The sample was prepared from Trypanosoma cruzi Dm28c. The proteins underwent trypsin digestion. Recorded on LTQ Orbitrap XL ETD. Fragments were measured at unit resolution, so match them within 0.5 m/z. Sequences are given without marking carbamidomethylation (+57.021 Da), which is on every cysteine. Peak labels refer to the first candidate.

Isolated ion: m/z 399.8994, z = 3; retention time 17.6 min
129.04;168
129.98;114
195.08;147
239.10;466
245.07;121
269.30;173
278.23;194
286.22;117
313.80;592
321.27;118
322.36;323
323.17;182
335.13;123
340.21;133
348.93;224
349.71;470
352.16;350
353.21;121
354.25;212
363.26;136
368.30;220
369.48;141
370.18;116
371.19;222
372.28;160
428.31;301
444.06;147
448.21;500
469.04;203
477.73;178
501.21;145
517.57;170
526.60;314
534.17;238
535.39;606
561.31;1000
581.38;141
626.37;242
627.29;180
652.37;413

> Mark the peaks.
[(428.31, "y4"), (626.37, "y6"), (349.71, "y7++"), (477.73, "y9++"), (535.39, "y10++"), (501.21, "b4"), (335.13, "b6++"), (526.60, "b10++"), (129.04, "y1-H2O"), (313.80, "y6++ or b9+++")]

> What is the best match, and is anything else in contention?
KDEKAPTPALK
Estimated probability: 99%

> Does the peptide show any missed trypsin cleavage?
The number of missed sites is 2: after K1 and K4.

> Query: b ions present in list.
b4, b6 and b10.

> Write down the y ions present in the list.
y4, y6, y7, y9 and y10.